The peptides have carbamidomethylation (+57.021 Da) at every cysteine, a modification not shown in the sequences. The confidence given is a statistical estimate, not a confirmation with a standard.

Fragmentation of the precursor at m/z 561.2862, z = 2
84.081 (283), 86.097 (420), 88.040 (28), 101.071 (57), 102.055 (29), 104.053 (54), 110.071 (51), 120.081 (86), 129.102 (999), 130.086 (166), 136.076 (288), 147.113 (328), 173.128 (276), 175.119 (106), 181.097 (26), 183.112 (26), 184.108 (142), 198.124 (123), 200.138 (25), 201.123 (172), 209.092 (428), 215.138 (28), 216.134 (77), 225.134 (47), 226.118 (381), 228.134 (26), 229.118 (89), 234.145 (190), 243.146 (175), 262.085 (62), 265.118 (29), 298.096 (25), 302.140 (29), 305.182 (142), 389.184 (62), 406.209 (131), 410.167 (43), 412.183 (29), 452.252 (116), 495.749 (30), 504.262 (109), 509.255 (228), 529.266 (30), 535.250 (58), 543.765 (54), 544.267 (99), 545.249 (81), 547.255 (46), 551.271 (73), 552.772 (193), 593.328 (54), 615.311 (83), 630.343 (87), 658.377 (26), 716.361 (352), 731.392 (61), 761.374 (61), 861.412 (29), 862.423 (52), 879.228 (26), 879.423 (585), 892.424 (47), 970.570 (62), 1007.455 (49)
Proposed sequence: NKYTYFASK
Confidence: firm
Alternative assignments: none
Mods: none | Chemical formula: C53H76N12O15 | Explained intensity: 58% | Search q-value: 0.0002 | Order not shown by the fragments: none
Matched peaks:
84.08: immonium K-NH3
120.08: immonium F
129.10: y1-H2O
130.09: y1-NH3
136.08: immonium Y
147.11: y1
216.13: y2-H2O
225.13: b2-H2O
226.12: b2-NH3
234.15: y2
243.15: b2
265.12: int YT
305.18: y3
389.18: b3-NH3
406.21: b3
452.25: y4
495.75: y8-NH3++
504.26: y8++
552.77: prec-NH3++
615.31: y5
716.36: y6
861.41: y7-H2O
879.42: y7

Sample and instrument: Digestion was done with trypsin.